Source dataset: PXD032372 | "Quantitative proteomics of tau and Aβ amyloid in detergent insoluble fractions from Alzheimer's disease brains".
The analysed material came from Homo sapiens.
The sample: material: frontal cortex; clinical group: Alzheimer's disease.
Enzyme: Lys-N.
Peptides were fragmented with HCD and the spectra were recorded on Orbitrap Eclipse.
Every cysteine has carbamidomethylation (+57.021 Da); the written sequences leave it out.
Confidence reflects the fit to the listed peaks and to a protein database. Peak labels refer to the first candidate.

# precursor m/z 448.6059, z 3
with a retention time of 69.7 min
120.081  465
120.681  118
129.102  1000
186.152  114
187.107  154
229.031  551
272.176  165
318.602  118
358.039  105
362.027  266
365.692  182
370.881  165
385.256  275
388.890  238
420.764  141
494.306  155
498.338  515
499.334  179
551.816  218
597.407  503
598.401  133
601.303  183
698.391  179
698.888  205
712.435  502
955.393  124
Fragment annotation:
272.176: y2 +RP
385.256: y3 +L
498.338: y4 +L
597.407: y5 +V
712.435: y6 +D
420.764: y7++ +K
494.306: y8++ +F
551.816: y9++ +D
365.692: b6-NH3++
120.081: F immonium
Peptide: KLDFKDVLLRP
Estimated confidence: very high, 99%
Precursor mass error: -1.0 ppm; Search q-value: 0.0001